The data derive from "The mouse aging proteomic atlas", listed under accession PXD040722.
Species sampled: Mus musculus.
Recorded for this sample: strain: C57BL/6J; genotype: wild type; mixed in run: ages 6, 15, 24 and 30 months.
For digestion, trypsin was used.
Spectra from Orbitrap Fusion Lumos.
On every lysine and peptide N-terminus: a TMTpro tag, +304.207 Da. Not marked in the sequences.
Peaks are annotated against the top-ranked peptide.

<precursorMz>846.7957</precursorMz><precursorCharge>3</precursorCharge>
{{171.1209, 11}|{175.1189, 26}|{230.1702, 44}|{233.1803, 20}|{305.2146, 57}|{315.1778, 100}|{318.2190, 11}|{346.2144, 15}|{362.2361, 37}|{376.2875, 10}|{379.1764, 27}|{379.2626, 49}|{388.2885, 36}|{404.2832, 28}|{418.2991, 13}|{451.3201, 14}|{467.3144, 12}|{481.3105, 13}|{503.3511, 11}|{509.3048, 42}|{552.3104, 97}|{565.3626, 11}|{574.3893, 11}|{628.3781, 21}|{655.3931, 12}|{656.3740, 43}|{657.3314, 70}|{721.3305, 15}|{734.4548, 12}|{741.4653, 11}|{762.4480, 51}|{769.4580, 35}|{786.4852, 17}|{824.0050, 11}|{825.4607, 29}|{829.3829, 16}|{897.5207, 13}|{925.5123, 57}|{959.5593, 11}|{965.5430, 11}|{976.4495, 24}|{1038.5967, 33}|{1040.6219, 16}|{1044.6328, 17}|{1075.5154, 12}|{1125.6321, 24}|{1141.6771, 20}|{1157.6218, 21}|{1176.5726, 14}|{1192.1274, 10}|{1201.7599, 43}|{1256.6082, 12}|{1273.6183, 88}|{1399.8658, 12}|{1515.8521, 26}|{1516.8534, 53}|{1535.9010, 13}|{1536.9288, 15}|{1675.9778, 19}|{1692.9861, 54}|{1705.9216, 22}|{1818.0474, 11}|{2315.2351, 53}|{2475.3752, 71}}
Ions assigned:
* 175.1189 = y1
* 379.1764 = y3
* 721.3305 = y6
* 362.2361 = b1
* 509.3048 = b2
* 656.3740 = b3
* 769.4580 = b4
* 1201.7599 = b5
* 1399.8658 = b7
* 1818.0474 = b11
* 315.1778 = y3-CH4SO
* 657.3314 = y6-CH4SO
* 829.3829 = y8-CH4SO
* 976.4495 = y9-CH4SO
* 1075.5154 = y10-CH4SO
* 1176.5726 = y11-CH4SO
* 1273.6183 = y12-CH4SO
* 1705.9216 = y13-CH4SO
* 481.3105 = a2
* 628.3781 = a3
* 741.4653 = a4
* 825.4607 = parent-CH4SO^3
* 305.2146 = intact tag
Candidate: GFFIKPTVFGDVQDGM[Oxidation]R
Confidence: confident, 99%
Monoisotopic mass: 2537.3598 Da
Precursor mass error: +2.2 ppm
Intensity explained: 42%
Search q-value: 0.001
Protein match: Aldehyde dehydrogenase X, mitochondrial (Aldh1b1, Q9CZS1)
Precursor neutral mass: 2537.365 Da